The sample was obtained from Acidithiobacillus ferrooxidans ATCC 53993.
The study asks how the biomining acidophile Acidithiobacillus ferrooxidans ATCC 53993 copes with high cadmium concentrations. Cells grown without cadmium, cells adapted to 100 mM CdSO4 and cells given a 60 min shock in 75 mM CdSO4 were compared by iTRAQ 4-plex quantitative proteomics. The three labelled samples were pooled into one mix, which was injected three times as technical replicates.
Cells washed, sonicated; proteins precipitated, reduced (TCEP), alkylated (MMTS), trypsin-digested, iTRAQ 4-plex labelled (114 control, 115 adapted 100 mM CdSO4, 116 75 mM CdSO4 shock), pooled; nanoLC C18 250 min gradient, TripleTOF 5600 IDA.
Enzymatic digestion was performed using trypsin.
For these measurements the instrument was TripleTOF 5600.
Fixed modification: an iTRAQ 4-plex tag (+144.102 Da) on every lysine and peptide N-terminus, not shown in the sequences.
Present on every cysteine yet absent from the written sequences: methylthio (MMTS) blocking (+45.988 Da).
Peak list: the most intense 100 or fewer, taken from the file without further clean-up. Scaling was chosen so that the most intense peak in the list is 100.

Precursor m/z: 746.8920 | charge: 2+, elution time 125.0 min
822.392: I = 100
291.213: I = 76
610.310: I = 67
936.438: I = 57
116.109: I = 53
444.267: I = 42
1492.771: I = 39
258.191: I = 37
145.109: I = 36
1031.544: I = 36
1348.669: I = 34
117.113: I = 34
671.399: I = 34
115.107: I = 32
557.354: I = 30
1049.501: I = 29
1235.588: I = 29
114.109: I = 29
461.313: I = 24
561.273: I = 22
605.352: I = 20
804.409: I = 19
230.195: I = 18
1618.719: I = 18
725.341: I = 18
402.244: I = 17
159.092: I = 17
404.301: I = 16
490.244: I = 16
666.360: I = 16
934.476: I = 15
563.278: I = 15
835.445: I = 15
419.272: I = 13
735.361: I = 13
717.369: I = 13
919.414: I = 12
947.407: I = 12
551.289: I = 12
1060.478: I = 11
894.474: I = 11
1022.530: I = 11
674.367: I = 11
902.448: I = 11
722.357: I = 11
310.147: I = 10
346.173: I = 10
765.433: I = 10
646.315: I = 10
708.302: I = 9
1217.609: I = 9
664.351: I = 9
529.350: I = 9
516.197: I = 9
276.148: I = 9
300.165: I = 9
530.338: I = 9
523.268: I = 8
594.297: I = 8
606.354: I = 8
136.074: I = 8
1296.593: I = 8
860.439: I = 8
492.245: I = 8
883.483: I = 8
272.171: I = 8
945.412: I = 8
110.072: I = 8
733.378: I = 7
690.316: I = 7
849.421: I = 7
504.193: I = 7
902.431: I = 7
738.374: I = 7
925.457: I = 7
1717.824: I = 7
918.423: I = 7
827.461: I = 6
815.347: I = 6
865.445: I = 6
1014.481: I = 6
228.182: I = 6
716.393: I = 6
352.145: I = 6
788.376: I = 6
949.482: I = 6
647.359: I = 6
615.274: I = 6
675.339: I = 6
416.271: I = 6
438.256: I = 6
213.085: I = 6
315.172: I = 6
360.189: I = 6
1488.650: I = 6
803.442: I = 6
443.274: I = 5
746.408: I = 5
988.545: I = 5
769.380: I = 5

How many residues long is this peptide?
10 residues.

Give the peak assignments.
114.11 = reporter, 115.11 = reporter, 116.11 = reporter, 117.11 = reporter, 145.11 = whole tag, 159.09 = W immonium, 213.09 = internal-PD, 230.20 = a1, 258.19 = b1, 291.21 = y1, 404.30 = y2, 416.27 = a2, 444.27 = b2, 461.31 = y3, 529.35 = a3, 557.35 = b3, 610.31 = y4, 671.40 = b4, 708.30 = y5-NH3, 725.34 = y5, 738.37 = parent-NH3²⁺, 822.39 = y6, 883.48 = b6, 918.42 = y7-H2O, 919.41 = y7-NH3, 936.44 = y7, 1014.48 = b7-H2O, 1049.50 = y8, 1217.61 = y9-H2O, 1235.59 = y9, 1492.77 = parent

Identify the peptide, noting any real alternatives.
1. LWINPDCGLK | 99%

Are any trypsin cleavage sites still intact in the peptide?
Count: 0.